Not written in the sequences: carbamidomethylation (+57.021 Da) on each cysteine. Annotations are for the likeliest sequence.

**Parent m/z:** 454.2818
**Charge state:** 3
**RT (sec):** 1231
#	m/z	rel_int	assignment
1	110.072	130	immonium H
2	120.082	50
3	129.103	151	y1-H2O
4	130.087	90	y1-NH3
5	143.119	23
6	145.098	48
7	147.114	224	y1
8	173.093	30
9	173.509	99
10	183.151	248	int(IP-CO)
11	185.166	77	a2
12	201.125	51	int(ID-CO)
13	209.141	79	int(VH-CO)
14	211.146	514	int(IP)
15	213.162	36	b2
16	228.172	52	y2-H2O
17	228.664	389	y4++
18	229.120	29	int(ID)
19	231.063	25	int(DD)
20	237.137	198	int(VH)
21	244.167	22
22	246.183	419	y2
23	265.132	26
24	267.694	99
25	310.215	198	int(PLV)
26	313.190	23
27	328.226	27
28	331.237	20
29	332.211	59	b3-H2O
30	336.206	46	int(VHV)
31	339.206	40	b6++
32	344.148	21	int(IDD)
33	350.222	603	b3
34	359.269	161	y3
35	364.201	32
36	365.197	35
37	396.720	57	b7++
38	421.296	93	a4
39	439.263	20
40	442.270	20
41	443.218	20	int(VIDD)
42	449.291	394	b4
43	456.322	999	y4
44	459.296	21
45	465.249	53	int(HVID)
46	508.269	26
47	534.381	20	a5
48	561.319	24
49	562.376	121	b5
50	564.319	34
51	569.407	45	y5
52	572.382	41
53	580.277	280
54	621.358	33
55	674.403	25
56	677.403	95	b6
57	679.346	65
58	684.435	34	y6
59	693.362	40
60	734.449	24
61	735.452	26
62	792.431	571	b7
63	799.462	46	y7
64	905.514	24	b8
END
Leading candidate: LVHVIDDIPLVK
Reliability: confident
Modifications: none
Monoisotopic mass: 1359.8126 Da
Error: +8.1 ppm
Intensity explained: 84%
Backbone bonds with an ion: 10 of 11
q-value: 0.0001
From protein: Protein ARG5,6, mitochondrial (ARG5,6, Q01217)
Measured neutral mass: 1359.824 Da

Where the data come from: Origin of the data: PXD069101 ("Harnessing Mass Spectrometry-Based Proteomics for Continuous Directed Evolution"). The sample comes from Saccharomyces cerevisiae. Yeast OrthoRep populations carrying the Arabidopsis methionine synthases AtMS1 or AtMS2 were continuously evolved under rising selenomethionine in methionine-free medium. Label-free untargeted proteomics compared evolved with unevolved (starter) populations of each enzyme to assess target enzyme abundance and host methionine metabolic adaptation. Conditions of this sample: method: nano C18 LC, Orbitrap Fusion DDA, label-free. Proteolysis: trypsin. Fragmentation used: HCD.